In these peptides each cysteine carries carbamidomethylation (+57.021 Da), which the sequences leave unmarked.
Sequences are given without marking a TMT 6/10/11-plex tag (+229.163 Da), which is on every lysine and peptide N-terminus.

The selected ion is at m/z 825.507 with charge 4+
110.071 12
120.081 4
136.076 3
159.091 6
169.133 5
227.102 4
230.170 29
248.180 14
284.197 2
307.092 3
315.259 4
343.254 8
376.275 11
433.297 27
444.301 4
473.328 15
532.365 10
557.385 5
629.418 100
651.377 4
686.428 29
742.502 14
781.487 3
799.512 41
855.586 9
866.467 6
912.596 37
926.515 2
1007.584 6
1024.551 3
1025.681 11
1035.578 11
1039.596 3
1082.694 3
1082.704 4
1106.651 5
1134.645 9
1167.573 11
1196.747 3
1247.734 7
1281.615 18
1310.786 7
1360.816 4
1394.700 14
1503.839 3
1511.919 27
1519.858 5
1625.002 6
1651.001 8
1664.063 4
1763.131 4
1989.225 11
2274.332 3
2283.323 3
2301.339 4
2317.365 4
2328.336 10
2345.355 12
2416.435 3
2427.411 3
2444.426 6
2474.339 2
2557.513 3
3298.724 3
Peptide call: ITLELLIGNNPEVGKGTHVIIPVGK
Match confidence: high
Molecular formula: C143[13C]12H263N34[15N]3O40; Monoisotopic mass: 3297.9997 Da; Intensity explained: 67%; Backbone bonds with an ion: 19 of 24; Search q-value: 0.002; Organism: Homo sapiens; Order taken from the database: P11-E12, G14-H18
Peak identities:
* 110.071 = immonium H
* 227.102 = internal PE
* 230.170 = tag ion
* 284.197 = internal LIG
* 315.259 = a1
* 343.254 = b1
* 376.275 = y1
* 433.297 = y2
* 444.301 = b2
* 532.365 = y3
* 557.385 = b3
* 629.418 = y4
* 686.428 = b4
* 742.502 = y5
* 799.512 = b5
* 855.586 = y6
* 912.596 = b6
* 1025.681 = b7
* 1082.704 = b8
* 1196.747 = b9
* 1310.786 = b10
* 1519.858 = b12-NH3
* 1664.063 = y12
* 1763.131 = y13
* 1989.225 = y15
* 2274.332 = y18
* 2317.365 = a18
* 2328.336 = b18-NH3
* 2345.355 = b18
* 2416.435 = a19
* 2427.411 = b19-NH3
* 2444.426 = b19
* 2557.513 = b20

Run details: The sample analysed here came from Homo sapiens. Sample conditions: material: esophageal biopsy; multiplexed: Barrett's esophagus, paired adjacent normal and non-Barrett's control biopsies. The protease used was trypsin. Data acquired on Q Exactive HF-X. Fragments with a clear isotope pattern were recalculated as singly charged ions.